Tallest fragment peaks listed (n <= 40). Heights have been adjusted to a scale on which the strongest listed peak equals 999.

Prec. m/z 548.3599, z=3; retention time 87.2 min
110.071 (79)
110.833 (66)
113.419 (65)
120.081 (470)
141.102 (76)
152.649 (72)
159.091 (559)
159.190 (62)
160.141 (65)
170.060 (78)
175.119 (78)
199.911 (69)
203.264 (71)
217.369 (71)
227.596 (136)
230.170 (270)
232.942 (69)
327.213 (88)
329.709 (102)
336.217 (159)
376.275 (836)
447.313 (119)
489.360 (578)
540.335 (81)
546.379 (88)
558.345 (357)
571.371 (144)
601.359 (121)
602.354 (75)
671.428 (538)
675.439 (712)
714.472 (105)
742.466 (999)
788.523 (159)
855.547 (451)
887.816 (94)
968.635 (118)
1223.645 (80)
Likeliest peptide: (tmt)-VGATLALLWLK(tmt) (99%)
PTMs: a TMT 6/10/11-plex tag on the N-terminus and a TMT 6/10/11-plex tag on K11
Molecular formula: C74[13C]8H137N15[15N]2O17
Calculated mass: 1642.0587 Da
Mass error: -0.5 ppm
Matched intensity: 70%
Cleavages seen: 7 of 10
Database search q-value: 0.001
Species: Mus musculus
Ions assigned: 159.091 [imm. W], 230.170 [whole tag], 329.709 [y3-NH3++], 376.275 [y1+], 489.360 [y2+], 540.335 [b4-H2O+], 558.345 [b4+], 671.428 [b5+], 675.439 [y3+], 714.472 [a6+], 742.466 [b6+], 788.523 [y4+], 855.547 [b7+], 968.635 [b8+]

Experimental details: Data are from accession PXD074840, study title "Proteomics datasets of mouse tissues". Species of origin: Mus musculus. Digestion: trypsin. MS instrument: Orbitrap Exploris 240 | fragmentation: HCD.